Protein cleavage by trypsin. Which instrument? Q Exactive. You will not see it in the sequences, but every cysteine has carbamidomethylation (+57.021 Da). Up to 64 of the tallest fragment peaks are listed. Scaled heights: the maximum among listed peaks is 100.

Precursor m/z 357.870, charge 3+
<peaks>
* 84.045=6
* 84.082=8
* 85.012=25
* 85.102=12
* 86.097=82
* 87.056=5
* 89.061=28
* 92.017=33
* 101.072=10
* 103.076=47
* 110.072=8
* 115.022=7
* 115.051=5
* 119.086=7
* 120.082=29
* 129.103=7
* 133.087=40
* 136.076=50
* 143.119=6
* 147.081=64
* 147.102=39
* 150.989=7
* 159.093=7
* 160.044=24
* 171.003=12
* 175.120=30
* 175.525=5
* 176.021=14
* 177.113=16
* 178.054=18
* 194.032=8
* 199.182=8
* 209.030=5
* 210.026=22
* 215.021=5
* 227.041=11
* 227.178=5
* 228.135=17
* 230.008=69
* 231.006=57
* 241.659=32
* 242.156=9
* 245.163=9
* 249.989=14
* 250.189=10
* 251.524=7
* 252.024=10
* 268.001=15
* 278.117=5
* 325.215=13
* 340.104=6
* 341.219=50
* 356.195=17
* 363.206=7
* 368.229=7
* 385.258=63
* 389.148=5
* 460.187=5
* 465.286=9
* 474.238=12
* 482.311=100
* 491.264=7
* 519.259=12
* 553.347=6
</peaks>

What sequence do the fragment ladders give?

Neutral mass 1070.588 Da (precursor m/z 357.870, 3+).

y series, C-terminal residue first, counted from water plus a proton (19.018):
y1 175.120: +156.102 = R
y3 385.258: +210.138 = a gap that fits L/I + P (order open)
y4 482.311: +97.053 = P
y5 553.347: +71.036 = A
From the last y ion to the intact peptide (MH+): 518.25 = unidentified residues

Start at 1.007 (a proton) and follow the b series from the N-terminus:
b? 115.051: +114.044 = a gap consistent with N, or G + G
b? 228.135: +113.084 = L/I
b? 356.195: +128.060 = Q
b? 519.259: +163.064 = Y

These singly charged ions give only part of the sequence: [114.044]LQYAP[210.138]R. Read L as L or I.

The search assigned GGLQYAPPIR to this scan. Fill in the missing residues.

114.044: GG, 114.043 by calculation
210.138: PI, 210.137 by calculation
Whole peptide: calculated 1070.587 Da, measured 1070.588.

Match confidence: 99%
Assignments: y1 175.12, y3 385.26, y4 482.31, y4^2+ 241.66, y5 553.35, b2 115.05, b3 228.14, b4 356.20, b5 519.26, y3-NH3 368.23, y4-NH3 465.29, a2 87.06, a5 491.26, immonium Q-NH3 84.05, immonium L/I 86.10, immonium Q 101.07, immonium Y 136.08